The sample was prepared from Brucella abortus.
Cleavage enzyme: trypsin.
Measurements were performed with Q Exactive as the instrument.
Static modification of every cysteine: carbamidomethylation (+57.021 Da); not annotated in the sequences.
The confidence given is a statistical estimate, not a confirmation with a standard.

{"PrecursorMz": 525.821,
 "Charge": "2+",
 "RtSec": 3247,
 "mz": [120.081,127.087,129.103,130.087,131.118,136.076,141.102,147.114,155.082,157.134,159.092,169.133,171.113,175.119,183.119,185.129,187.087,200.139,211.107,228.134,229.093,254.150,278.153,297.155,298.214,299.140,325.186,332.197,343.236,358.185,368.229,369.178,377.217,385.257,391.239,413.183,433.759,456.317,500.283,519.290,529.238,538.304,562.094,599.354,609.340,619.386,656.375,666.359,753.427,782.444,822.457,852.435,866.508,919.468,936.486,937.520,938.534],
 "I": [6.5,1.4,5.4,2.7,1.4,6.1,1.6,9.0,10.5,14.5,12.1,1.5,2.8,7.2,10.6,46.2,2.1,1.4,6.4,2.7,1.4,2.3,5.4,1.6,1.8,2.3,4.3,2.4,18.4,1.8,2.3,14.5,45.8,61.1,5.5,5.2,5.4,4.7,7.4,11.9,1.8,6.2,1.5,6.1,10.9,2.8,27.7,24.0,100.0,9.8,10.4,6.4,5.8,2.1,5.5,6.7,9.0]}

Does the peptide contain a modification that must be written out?
No, none to report.

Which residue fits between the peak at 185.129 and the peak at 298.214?
The match is leucine or isoleucine (L/I): gap 113.085, residue mass 113.084.

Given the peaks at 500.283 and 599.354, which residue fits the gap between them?
The match is valine (V): gap 99.071, residue mass 99.068.

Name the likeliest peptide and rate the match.
1. LALPGVDPIR, 99%

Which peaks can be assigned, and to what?
175.119 y(1) +R; 385.257 y(3) +PI; 500.283 y(4) +D; 599.354 y(5) +V; 656.375 y(6) +G; 753.427 y(7) +P; 377.217 y(7)(2+); 866.508 y(8) +L; 433.759 y(8)(2+); 185.129 b(2) +LA; 298.214 b(3) +L; 368.229 y(3)-17; 157.134 a(2); 127.087 int. PG-28; 155.082 int. PG; 254.150 int. PGV; 369.178 int. PGVD